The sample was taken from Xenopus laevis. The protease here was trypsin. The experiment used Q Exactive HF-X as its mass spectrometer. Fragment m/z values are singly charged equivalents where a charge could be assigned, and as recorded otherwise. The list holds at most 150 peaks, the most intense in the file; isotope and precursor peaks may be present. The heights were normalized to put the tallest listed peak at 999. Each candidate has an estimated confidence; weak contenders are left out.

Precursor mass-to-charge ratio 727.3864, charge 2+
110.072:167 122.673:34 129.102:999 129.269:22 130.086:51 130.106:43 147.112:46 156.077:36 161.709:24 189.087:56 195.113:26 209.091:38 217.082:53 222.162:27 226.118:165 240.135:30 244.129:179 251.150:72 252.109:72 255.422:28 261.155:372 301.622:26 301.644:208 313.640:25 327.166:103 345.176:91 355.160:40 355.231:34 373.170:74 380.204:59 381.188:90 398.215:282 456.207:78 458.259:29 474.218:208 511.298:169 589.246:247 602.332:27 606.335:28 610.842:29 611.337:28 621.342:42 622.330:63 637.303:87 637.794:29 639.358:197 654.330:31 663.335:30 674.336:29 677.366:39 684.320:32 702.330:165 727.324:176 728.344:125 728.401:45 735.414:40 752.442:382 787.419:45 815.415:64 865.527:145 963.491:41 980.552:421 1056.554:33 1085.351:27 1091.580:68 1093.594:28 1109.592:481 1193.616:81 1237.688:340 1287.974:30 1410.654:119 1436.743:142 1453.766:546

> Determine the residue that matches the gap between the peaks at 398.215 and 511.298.
Observed 113.083, residue mass 113.084, matched to leucine or isoleucine (L/I).

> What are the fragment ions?
147.112 = y1; 261.155 = y2; 398.215 = y3; 511.298 = y4; 639.358 = y5; 752.442 = y6; 865.527 = y7; 980.552 = y8; 1109.592 = y9; 1237.688 = y10; 217.082 = b2; 345.176 = b3; 474.218 = b4; 589.246 = b5; 702.330 = b6; 815.415 = b7; 1056.554 = b9; 1193.616 = b10; 654.330 = b11++; 129.102 = y1-H2O; 130.086 = y1-NH3; 244.129 = y2-NH3; 380.204 = y3-H2O; 381.188 = y3-NH3; 622.330 = y5-NH3; 735.414 = y6-NH3; 1091.580 = y9-H2O; 327.166 = b3-H2O; 456.207 = b4-H2O; 684.320 = b6-H2O; 189.087 = a2; 674.336 = a6; 787.419 = a7; 1453.766 = parent; 251.150 = int. LH; 252.109 = int. HN; 355.160 = int. DKE-H2O; 355.231 = int. IIQ; 373.170 = int. DKE; 110.072 = Imm-H; 130.106 = y1-H2O 13C

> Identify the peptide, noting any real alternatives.
TDKEDIIQLHNK, 0.99

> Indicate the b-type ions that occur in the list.
b2, b3, b4, b5, b6, b7, b9, b10 and b11.